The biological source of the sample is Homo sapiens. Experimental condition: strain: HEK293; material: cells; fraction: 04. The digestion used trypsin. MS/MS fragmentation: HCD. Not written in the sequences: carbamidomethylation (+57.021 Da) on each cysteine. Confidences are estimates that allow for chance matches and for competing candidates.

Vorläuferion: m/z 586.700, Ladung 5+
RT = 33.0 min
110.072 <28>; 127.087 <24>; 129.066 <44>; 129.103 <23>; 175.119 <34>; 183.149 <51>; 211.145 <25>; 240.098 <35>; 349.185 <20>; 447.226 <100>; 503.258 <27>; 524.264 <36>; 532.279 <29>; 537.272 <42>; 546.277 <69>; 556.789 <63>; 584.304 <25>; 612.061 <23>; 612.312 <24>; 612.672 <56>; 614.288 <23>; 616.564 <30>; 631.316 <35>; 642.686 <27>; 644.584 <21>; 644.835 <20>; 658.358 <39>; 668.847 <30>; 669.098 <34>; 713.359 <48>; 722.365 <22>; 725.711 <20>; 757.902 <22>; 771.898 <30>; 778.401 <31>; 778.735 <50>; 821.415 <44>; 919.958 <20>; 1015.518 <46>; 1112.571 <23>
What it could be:
  RRHNAGSNPTPPASVMGSPPSSLQEAQR, fairly high
Explained intensity: 47%
Source protein: Pecanex-like protein 3 (PCNX3, Q9H6A9)
Protein positions: 590-617
Observed mass: 2928.464 Da
Order not shown by the fragments: R1-N8, P9-T10, P11-S14, M16-S18, P20-L23, E25-Q27
Identified fragments:
ion	m/z
y1 +R	175.12
y4 +EAQ	503.26
y5 +Q	631.32
y9	1015.52
y10 +P	1112.57
y10(2+)	556.79
y18(2+)	919.96
b8(2+)	447.23
b10(2+) +PT	546.28
b14(2+)	722.37
b15(2+) +V	771.90
y5-NH3	614.29
b10-H2O(2+)	537.27
b14-H2O(2+)	713.36
int(AG)	129.07
Imm-H	110.07